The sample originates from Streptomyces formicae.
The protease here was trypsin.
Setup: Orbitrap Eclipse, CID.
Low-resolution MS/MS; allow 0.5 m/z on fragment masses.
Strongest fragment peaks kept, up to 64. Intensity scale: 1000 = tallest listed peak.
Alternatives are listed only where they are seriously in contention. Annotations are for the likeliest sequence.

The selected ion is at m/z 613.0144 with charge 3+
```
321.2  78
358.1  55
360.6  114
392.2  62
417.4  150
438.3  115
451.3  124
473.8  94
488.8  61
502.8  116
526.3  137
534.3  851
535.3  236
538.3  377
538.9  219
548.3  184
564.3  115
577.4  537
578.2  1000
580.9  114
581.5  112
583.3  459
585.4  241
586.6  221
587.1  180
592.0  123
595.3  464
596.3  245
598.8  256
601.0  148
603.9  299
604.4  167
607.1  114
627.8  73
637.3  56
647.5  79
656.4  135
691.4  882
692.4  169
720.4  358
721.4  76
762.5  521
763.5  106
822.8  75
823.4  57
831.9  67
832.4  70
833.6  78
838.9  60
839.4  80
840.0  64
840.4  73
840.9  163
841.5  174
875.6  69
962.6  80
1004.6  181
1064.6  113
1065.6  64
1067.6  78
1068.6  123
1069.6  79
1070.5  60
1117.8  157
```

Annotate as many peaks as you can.
y4 (526.3), y5 (583.3), y6 (720.4), y7 (833.6), y7++ (417.4), y8 (962.6), y9++ (538.3), b3 (548.3), b5 (762.5), b6 (875.6), b7 (1004.6), b7++ (502.8), b8 (1117.8), b9++ (627.8), b10++ (656.4), b13++ (832.4), precursor-H2O+++ (607.1), y6 13C (721.4), b5 13C (763.5)

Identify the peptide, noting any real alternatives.
[+304.2071]-TAAVDIELHGHTIR - confident

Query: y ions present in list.
y4, y5, y6, y7, y8 and y9.

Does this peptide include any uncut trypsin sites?
There are none.

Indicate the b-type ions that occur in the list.
b3, b5, b6, b7, b8, b9, b10 and b13.

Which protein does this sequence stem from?
Putative cytochrome P450 hydroxylase (KY5_0913, A0A291Q2F7), residues 301 to 314.